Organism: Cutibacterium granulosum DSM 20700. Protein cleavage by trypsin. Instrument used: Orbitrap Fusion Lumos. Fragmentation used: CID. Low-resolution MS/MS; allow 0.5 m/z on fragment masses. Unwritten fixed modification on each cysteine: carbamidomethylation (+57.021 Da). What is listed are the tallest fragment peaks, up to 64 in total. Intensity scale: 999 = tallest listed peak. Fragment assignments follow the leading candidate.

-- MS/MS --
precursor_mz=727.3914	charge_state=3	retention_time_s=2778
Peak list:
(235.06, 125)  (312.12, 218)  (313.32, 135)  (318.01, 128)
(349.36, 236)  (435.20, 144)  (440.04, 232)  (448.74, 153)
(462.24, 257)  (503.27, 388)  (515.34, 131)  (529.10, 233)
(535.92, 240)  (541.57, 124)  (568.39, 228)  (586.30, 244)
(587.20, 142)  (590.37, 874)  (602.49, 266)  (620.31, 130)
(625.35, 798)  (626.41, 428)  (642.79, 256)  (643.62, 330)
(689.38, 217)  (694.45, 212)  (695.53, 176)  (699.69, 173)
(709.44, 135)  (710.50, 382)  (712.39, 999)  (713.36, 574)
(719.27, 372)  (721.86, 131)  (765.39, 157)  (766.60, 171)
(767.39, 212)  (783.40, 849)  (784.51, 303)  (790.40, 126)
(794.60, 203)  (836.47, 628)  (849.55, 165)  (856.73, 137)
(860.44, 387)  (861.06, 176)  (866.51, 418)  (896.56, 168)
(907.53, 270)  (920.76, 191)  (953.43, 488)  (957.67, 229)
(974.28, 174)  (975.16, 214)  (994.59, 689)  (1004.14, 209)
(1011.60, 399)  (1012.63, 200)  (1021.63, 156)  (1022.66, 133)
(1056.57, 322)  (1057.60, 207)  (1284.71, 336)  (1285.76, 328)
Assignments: 312.12 y2, 568.39 y4, 625.35 y5, 712.39 y6, 783.40 y7, 896.56 y8, 448.74 y8^2, 1011.60 y9, 856.73 y15^2, 794.60 b7, 957.67 b8, 1056.57 b9, 529.10 b9^2, 1284.71 b11, 642.79 b11^2, 699.69 b12^2, 765.39 y7-18, 994.59 b18-18^2, 626.41 y5 M+1, 713.36 y6 M+1, 784.51 y7 M+1, 1012.63 y9 M+1, 1057.60 b9 M+1, 1285.76 b11 M+1
Matches:
* LAQRPEVYVLDLASGQQHR (confidence 99%)
Mods: none; Formula: C95H154N30O29; Monoisotopic mass: 2179.1498 Da; Precursor mass error: +1.2 ppm; Matched intensity: 47%; Cleavage: one end was not made by the enzyme